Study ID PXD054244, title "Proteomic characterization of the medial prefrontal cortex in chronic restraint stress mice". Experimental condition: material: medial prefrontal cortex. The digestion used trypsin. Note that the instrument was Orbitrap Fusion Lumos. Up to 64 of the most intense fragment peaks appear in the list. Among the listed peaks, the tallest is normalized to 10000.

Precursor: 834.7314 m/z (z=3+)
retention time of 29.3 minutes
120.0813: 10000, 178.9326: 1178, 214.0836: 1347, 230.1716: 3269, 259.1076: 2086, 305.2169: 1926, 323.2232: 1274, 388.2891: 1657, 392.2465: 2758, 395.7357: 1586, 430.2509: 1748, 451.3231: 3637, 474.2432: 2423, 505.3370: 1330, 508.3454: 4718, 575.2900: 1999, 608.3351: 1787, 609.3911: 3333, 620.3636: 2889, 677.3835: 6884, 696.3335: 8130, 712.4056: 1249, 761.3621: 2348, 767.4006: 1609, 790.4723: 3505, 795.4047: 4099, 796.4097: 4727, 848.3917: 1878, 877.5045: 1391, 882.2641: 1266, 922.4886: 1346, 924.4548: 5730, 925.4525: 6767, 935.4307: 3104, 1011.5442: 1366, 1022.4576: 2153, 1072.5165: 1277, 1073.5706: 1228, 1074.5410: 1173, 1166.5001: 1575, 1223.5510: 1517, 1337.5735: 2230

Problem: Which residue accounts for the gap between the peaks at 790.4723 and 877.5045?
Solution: The residue matching the gap of 87.0322 is serine (S), residue mass 87.0320.

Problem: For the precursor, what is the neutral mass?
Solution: Applying (m/z − 1.00728) × 3 yields 2501.172 Da.

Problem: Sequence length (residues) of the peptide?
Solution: Peptide length = 26 residues.

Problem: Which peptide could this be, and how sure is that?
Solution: (+304.21)-SLDGLSGAC(+57.02)GGGGSSSSGETGAGGGR (confidence 90%)

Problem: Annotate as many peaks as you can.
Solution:
int GGGS: 259.1076
tag ion: 305.2169
b1: 392.2465
y6: 474.2432
b2: 505.3370
y7: 575.2900
b3: 620.3636
b4: 677.3835
y9: 761.3621
b5: 790.4723
y10: 848.3917
b6: 877.5045
y11: 935.4307
y12: 1022.4576
y14: 1166.5001
y15: 1223.5510
y17: 1337.5735

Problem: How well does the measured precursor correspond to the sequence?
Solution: +14.0 ppm, based on a calculated m/z of 834.7197.